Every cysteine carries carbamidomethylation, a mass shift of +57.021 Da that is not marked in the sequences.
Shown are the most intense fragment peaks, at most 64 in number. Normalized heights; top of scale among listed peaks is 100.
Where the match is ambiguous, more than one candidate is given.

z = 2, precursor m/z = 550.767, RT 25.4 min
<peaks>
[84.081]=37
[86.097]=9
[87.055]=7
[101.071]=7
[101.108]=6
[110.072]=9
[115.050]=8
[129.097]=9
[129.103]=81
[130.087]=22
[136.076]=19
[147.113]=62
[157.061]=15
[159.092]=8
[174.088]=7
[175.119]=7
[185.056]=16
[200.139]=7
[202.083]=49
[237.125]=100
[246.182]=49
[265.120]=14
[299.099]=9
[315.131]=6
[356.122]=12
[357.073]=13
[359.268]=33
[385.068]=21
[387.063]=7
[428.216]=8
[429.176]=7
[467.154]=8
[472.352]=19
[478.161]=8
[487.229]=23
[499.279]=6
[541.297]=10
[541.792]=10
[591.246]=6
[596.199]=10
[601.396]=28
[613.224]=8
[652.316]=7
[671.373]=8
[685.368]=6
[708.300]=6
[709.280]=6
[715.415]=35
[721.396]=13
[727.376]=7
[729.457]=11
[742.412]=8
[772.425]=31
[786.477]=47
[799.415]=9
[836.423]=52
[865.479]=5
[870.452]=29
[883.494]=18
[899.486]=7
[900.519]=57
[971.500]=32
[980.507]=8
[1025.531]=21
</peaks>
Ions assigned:
y1: 147.113
y2: 246.182
y3: 359.268
y6: 721.396
y7: 836.423
b2: 265.120
y1-H2O: 129.103
y1-NH3: 130.087
y7-CH4SO: 772.425
b5-H2O: 596.199
a2: 237.125
internal DSM[+15.9949]Q: 478.161
imm K-NH3: 84.081
imm L/I: 86.097
imm Q: 101.071
imm K: 101.108
imm Y: 136.076
Ranking:
1. TYDSM[+15.9949]QIVK (confidence 99%)
Modified residues: oxidation on M5 | Chemical formula: C47H77N11O17S | Calculated mass: 1099.5220 Da | Bond coverage: 5 of 8 | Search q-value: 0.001 | Neutral mass: 1099.519 Da
Likely also present: SNNGQEIIVK (2+), giving b2 202.083, y4 472.352, y5 601.396, y6 729.457, y7 786.477, y8 900.519

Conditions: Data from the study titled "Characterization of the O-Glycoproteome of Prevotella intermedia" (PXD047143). The sample was obtained from Prevotella intermedia ATCC 25611 = DSM 20706. Experimental condition: strain: ATCC 25611. The sample was digested using trypsin. MS used: Orbitrap Fusion Lumos.